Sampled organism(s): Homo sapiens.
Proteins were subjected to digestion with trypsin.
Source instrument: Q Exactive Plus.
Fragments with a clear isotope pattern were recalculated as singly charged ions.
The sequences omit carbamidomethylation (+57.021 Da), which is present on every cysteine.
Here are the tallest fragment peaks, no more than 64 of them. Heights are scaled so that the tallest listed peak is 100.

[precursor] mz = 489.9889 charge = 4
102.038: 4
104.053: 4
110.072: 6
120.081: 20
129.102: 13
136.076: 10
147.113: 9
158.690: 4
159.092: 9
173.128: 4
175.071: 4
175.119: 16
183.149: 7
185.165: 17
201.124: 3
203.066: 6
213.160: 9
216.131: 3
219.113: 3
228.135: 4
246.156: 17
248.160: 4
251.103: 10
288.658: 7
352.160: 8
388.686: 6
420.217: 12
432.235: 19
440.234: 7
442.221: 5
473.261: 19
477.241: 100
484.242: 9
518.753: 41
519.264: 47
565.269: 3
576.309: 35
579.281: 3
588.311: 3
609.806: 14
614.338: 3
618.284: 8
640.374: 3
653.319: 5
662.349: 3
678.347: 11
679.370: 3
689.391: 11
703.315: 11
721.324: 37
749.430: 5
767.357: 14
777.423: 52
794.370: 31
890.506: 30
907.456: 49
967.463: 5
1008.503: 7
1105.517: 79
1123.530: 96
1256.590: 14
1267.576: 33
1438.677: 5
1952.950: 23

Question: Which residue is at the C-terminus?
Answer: R (arginine).

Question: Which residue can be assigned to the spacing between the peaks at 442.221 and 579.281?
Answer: A residue mass of 137.059, that of histidine (H), matches the observed gap of 137.060.

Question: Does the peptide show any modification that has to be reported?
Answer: No modification to report.

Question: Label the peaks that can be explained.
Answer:
m/z 175.119: y1 +R
m/z 246.156: y2 +A
m/z 432.235: y3 +W
m/z 519.264: y4 +S
m/z 721.324: y6 +SD
m/z 442.221: b4
m/z 579.281: b5 +H
m/z 794.370: b7 +SQ
m/z 907.456: b8 +L
m/z 518.753: b9^2 +E
m/z 1123.530: b10 +S
m/z 1438.677: b13 +LSD
m/z 703.315: y6-H2O
m/z 352.160: y6-H2O^2
m/z 388.686: b7-H2O^2
m/z 1105.517: b10-H2O
m/z 609.806: b11-H2O^2
m/z 653.319: b12-H2O^2
m/z 173.128: int. SL-CO
m/z 175.071: int. SD-CO
m/z 201.124: int. SL
m/z 203.066: int. SD
m/z 104.053: Imm-M
m/z 110.072: Imm-H
m/z 159.092: Imm-W

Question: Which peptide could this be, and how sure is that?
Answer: RGPMHSQLESLSDSWAR (prob. 0.99)

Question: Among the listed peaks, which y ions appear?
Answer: y1, y2, y3, y4 and y6.